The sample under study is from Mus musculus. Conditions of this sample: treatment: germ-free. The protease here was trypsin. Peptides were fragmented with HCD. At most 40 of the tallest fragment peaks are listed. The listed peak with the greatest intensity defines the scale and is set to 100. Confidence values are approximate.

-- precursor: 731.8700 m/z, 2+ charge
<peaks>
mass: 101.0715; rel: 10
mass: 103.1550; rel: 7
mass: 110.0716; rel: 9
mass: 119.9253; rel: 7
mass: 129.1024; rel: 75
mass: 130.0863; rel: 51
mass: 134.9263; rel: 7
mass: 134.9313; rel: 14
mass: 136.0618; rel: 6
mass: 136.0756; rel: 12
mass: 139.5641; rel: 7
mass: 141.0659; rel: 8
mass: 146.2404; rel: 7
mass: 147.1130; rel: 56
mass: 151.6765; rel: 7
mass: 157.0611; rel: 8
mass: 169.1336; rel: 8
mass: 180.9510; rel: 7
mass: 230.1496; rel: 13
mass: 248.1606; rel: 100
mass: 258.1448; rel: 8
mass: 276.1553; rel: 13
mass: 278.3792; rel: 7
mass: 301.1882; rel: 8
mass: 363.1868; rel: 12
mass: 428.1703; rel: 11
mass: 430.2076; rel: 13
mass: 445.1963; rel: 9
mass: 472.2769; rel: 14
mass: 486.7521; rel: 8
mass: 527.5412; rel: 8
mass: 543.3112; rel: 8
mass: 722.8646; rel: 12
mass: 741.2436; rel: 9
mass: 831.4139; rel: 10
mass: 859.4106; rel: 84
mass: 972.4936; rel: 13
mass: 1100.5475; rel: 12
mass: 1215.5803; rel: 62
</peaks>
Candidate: C[Carbamidomethyl]QRLTAELQDTK
Match confidence: confident
Formula: C59H103N19O22S; Calculated mass: 1461.7246 Da; Error: +0.6 ppm; Explained intensity: 75%; Protein: Unconventional myosin-XVIIIa (Myo18a, Q9JMH9); Organism: Mus musculus; Order not fixed by the main ion series: C1-R3, L4-E7
Ion assignments: imm Q at 101.0715 | y1-H2O at 129.1024 | y1-NH3 at 130.0863 | y1 at 147.1130 | y2-H2O at 230.1496 | y2 at 248.1606 | y3 at 363.1868 | b3-NH3 at 428.1703 | b7(2+) at 430.2076 | b3 at 445.1963 | b8(2+) at 486.7521 | parent-H2O(2+) at 722.8646 | a7 at 831.4139 | b7 at 859.4106 | b8 at 972.4936 | b9 at 1100.5475 | b10 at 1215.5803